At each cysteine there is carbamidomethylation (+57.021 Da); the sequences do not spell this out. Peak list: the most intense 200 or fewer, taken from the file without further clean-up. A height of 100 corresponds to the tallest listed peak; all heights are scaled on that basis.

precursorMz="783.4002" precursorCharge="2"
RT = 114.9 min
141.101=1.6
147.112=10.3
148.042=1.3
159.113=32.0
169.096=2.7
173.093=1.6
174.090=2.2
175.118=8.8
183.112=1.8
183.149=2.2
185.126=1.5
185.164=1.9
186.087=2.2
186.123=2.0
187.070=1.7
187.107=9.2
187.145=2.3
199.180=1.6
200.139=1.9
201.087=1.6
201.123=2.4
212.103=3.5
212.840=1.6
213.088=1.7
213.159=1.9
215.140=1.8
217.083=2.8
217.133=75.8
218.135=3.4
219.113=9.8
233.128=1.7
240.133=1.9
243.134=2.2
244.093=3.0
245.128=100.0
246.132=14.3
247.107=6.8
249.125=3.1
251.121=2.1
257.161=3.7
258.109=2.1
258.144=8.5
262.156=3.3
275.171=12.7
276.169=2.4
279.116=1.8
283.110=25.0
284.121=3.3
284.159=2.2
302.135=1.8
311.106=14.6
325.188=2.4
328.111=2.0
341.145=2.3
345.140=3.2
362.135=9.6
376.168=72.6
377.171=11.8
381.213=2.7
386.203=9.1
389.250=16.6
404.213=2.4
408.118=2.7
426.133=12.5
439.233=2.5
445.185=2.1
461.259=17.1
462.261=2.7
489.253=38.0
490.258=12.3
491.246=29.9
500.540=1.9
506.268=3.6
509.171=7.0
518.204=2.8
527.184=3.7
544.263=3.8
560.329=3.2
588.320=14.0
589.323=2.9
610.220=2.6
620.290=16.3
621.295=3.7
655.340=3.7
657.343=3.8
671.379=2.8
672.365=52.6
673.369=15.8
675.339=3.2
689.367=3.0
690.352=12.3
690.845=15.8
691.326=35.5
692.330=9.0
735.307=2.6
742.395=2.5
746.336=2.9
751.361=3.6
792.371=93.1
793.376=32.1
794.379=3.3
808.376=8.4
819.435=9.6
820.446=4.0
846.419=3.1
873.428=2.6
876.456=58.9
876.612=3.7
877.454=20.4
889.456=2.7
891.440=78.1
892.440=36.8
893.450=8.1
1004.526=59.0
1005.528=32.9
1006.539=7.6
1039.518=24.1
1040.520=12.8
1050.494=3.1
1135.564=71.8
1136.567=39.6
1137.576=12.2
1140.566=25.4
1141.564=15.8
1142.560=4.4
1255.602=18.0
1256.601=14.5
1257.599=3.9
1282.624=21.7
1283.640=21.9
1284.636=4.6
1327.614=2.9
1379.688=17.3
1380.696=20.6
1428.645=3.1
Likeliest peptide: SVPFMLVTAESEQK
Confidence: confident
Modified residues: none
Calculated monoisotopic mass: 1564.7807 Da
Precursor error: +3.3 ppm
Intensity explained: 53%
Backbone bonds with an ion: 12 of 13
Protein's organism: Bdellovibrio bacteriovorus
Observed mass: 1564.786 Da
Residues the ladder does not order: S1-V2
Ion assignments: y1 = 147.112; a2 = 159.113; b2-H2O = 169.096; b2 = 187.107; y2-H2O = 257.161; y2-NH3 = 258.144; y2 = 275.171; internal-TAE-H2O = 284.121; b3 = 284.159; internal-TAE = 302.135; internal-SEQ = 345.140; internal-PFM = 376.168; internal-PFM iso1 = 377.171; y3-H2O = 386.203; y3 = 404.213; internal-PFML = 489.253; internal-PFML iso1 = 490.258; y4 = 491.246; b5-H2O = 544.263; internal-PFMLV = 588.320; internal-PFMLV iso1 = 589.323; y5 = 620.290; y5 iso1 = 621.295; b6-H2O = 657.343; internal-PFMLVT = 689.367; y12++ = 690.352; y6 = 691.326; y6 iso1 = 692.330; y7 = 792.371; y7 iso1 = 793.376; y7 iso2 = 794.379; y8-H2O = 873.428; y8 = 891.440; y8 iso1 = 892.440; y8 iso2 = 893.450; y9 = 1004.526; y9 iso1 = 1005.528; y9 iso2 = 1006.539; y10 = 1135.564; y10 iso1 = 1136.567; y10 iso2 = 1137.576; y11 = 1282.624; y12 = 1379.688; y12 iso1 = 1380.696
Likely interfering peptide: M(+15.99)YDTYGFPADLTR [z=2] - y1 = 175.118; b2 = 311.106; y3 = 389.250; b3 = 426.133; y6 = 672.365; y7 = 819.435; y8 = 876.456; y9 = 1039.518; y10 = 1140.566

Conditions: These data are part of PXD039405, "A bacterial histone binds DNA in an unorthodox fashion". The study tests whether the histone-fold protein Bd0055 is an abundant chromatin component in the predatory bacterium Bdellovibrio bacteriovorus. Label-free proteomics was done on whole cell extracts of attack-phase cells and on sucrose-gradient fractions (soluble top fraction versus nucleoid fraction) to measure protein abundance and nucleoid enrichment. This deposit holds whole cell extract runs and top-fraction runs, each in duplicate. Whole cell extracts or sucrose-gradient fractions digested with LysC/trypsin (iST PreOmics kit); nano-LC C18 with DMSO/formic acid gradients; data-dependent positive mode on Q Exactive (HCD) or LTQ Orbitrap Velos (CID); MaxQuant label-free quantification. Proteins were cut into peptides with trypsin. The method of fragmentation was HCD.